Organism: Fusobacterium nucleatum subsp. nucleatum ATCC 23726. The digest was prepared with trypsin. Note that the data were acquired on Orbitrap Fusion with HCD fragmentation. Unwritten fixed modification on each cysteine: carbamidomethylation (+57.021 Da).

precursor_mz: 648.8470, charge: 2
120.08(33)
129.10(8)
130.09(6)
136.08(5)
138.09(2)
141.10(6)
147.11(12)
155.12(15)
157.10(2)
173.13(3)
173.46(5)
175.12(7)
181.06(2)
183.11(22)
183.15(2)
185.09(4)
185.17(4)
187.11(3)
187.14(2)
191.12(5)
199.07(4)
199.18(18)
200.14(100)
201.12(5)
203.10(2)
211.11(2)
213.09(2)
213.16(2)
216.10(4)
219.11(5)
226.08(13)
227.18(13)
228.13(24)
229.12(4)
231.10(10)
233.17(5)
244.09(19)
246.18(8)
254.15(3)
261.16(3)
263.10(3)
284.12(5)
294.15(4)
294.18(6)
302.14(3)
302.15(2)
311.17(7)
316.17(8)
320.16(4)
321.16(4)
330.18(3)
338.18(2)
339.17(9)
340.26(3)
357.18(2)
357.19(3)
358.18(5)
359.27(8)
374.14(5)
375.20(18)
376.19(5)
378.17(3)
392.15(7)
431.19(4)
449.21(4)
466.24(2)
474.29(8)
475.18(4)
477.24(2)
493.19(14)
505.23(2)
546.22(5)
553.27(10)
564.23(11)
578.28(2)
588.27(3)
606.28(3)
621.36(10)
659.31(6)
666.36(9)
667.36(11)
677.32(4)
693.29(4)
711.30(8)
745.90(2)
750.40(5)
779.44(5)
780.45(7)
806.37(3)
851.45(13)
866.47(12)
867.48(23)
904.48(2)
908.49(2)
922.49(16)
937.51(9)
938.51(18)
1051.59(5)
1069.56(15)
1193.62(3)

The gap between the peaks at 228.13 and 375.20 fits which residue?
Observed difference: 147.07. Matching residue: phenylalanine (F). Residue mass: 147.07.

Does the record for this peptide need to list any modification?
None.

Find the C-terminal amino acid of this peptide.
Lysine (K).

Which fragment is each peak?
| m/z | ion |
|---|---|
| 147.11 | y1+ |
| 246.18 | y2+ |
| 359.27 | y3+ |
| 474.29 | y4+ |
| 621.36 | y5+ |
| 750.40 | y6+ |
| 851.45 | y7+ |
| 922.49 | y8+ |
| 1069.56 | y9+ |
| 228.13 | b2+ |
| 375.20 | b3+ |
| 129.10 | y1-H2O+ |
| 130.09 | y1-NH3+ |
| 904.48 | y8-H2O+ |
| 211.11 | b2-NH3+ |
| 357.19 | b3-H2O+ |
| 358.18 | b3-NH3+ |
| 659.31 | b6-NH3+ |
| 806.37 | b7-NH3+ |
| 200.14 | a2+ |
| 284.12 | internal-ATE-H2O |
| 302.14 | internal-ATE |
| 302.15 | internal-FAT-H2O |
| 320.16 | internal-FAT |
| 374.14 | internal-EFD-H2O |
| 376.19 | internal-FDI |
| 378.17 | internal-TEF |
| 392.15 | internal-EFD |
| 449.21 | internal-FATE |
| 493.19 | internal-TEFD |
| 505.23 | internal-EFDI |
| 120.08 | immonium F |

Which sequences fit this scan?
{"NLFATEFDIVK": 0.99}
Further peaks fit a co-eluting peptide: ENLASLLSQYR/2 at m/z 647.35, with y1+ 175.12, b2+ 244.09, y2+ 338.18, b3+ 357.18, y3+ 466.24, y4+ 553.27, y5+ 666.36, y6+ 779.44, y7+ 866.47, y8+ 937.51